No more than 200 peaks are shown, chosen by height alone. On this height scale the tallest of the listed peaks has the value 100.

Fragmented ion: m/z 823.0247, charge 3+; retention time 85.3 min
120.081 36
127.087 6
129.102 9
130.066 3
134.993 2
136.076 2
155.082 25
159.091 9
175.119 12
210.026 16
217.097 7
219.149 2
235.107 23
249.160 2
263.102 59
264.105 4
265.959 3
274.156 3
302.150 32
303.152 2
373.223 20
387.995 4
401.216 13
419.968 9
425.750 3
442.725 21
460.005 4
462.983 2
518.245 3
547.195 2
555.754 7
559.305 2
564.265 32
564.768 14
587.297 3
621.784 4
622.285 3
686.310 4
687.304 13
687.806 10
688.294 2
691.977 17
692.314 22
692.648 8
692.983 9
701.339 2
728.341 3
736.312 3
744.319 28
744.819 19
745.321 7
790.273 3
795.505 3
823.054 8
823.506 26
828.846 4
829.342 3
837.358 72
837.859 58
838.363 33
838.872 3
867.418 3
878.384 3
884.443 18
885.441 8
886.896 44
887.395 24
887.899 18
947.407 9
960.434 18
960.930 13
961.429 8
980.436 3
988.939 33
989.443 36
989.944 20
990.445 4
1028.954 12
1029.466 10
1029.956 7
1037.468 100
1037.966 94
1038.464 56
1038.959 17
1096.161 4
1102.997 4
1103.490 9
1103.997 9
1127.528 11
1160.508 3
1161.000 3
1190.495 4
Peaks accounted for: 175.12 = y1; 884.44 = y7; 442.73 = y7^2+; 1127.53 = y9; 564.27 = y9^2+; 621.78 = y10^2+; 687.30 = y11^2+; 744.32 = y12^2+; 837.36 = y13^2+; 886.90 = y14^2+; 960.43 = y15^2+; 988.94 = y16^2+; 1037.47 = y17^2+; 691.98 = y17^3+; 1103.00 = y18^2+; 1160.51 = y19^2+; 263.10 = b2; 980.44 = b8; 274.16 = y4-H2O^2+; 867.42 = y7-NH3; 555.75 = y9-NH3^2+; 828.85 = y13-NH3^2+; 878.38 = y14-NH3^2+; 1028.95 = y17-NH3^2+; 235.11 = a2; 127.09 = internal-PG-CO; 155.08 = internal-PG; 302.15 = internal-PGF; 401.22 = internal-PGFV; 547.20 = internal-WNMD; 587.30 = internal-PGFVW; 701.34 = internal-PGFVWN; 120.08 = imm F; 159.09 = imm W; 264.11 = b2 iso1; 303.15 = internal-PGF iso1; 564.77 = y9^2+ iso1; 622.29 = y10^2+ iso1; 687.81 = y11^2+ iso1; 692.31 = y17^3+ iso1; 692.65 = y17^3+ iso2; 692.98 = y17^3+ iso3; 744.82 = y12^2+ iso1; 745.32 = y12^2+ iso2; 829.34 = y13-NH3^2+ iso1; 837.86 = y13^2+ iso1; 838.36 = y13^2+ iso2; 838.87 = y13^2+ iso3; 885.44 = y7 iso1; 887.40 = y14^2+ iso1; 887.90 = y14^2+ iso2; 960.93 = y15^2+ iso1; 961.43 = y15^2+ iso2; 989.44 = y16^2+ iso1; 989.94 = y16^2+ iso2; 990.45 = y16^2+ iso3; 1037.97 = y17^2+ iso1; 1038.46 = y17^2+ iso2; 1038.96 = y17^2+ iso3; 1103.49 = y18^2+ iso1; 1104.00 = y18^2+ iso2; 1161.00 = y19^2+ iso1
Top hit: FDMPGFVWNMDQDSTMRFSR
Posterior probability: 99%
Modifications: none; Precursor error: -1.3 ppm; Backbone bonds with an ion: 13 of 19; Protein match: Protein TRANSPORT INHIBITOR RESPONSE 1 (TIR1, Q570C0); Protein positions: 567-586; Taxon: Arabidopsis thaliana

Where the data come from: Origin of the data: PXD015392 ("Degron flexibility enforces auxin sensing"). Derived from Arabidopsis thaliana. Enzyme: trypsin. Note that the instrument was Q Exactive Plus.